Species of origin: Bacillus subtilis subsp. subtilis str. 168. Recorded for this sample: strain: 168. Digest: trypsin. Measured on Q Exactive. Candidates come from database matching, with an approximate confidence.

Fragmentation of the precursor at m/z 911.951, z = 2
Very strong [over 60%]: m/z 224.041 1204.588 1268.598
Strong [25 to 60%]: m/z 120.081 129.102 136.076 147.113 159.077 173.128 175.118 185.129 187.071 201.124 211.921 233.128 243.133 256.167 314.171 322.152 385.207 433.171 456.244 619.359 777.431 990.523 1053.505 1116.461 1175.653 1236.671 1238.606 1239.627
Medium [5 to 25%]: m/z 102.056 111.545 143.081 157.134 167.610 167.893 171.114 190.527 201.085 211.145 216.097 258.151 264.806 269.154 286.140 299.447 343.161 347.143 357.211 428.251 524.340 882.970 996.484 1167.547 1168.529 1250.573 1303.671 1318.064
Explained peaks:
y1 +R: 175.12
y2 +M[Oxidation]: 322.15
y5 +ALI: 619.36
y8 +FDD: 996.48
y9 +G: 1053.51
y10 +N: 1167.55
y11 +T: 1268.60
b2 +AA: 143.08
b3 +L: 256.17
b4 +E: 385.21
b5 +A: 456.24
y11-CH4SO: 1204.59
y11-H2O: 1250.57
y12-CH4SO: 1303.67
a4: 357.21
a5: 428.25
internal ALE: 314.17
E immonium: 102.06
F immonium: 120.08
First choice: AALEAVTNGFDDALIM[Oxidation]R - near certain, 99%
Monoisotopic mass: 1821.8931 Da
Explained intensity: 39%
Backbone bonds with an ion: 11 of 16
Protein: Probable N-acetyl-LL-diaminopimelate aminotransferase (dapX, P16524)
Protein positions: 271-287
Observed mass: 1821.887 Da